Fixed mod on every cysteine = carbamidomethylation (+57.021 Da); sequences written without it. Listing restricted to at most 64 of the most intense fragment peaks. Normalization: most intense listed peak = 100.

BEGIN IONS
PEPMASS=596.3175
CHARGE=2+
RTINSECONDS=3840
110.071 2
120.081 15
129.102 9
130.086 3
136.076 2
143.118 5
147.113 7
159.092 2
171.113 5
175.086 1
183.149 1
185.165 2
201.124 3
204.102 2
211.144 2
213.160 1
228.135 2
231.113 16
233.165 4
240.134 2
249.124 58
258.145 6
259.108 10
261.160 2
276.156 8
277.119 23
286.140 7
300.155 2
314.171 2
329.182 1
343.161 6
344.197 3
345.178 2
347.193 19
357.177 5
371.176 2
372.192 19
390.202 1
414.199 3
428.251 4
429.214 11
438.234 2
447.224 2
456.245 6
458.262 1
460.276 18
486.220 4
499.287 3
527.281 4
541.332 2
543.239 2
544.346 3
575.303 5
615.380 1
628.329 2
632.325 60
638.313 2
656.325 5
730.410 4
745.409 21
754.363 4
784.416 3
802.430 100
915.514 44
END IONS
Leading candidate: EFLGLGDIAEK (prob. 99%)
Mods: none
Theoretical neutral mass: 1190.6183 Da
Mass error: +1.8 ppm
Share of listed intensity explained: 84%
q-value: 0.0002
Observed mass: 1190.620 Da
Cleavage: one end was not made by the enzyme
Stretches of unproven order: E1-F2
Peaks accounted for: 120.081 [F immonium] | 129.102 [y1-H2O] | 130.086 [y1-NH3] | 143.118 [int(LG-CO)] | 147.113 [y1] | 171.113 [int(LG)] | 228.135 [int(GLG)] | 233.165 [int(FL-CO)] | 249.124 [a2] | 258.145 [y2-H2O] | 259.108 [b2-H2O] | 261.160 [int(FL)] | 276.156 [y2] | 277.119 [b2] | 286.140 [int(LGD)] | 300.155 [int(DIA)] | 314.171 [int(IAE)] | 329.182 [y3-H2O] | 343.161 [int(GLGD)] | 347.193 [y3] | 357.177 [int(GDIA)] | 372.192 [b3-H2O] | 390.202 [b3] | 429.214 [b4-H2O] | 447.224 [b4] | 458.262 [y9++] | 460.276 [y4] | 575.303 [y5] | 632.325 [y6] | 745.409 [y7] | 784.416 [y8-H2O] | 802.430 [y8] | 915.514 [y9]

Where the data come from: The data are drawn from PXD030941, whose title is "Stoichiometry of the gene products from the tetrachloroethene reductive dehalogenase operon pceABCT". Proteins were subjected to digestion with trypsin. Instrument | Orbitrap Exploris 480.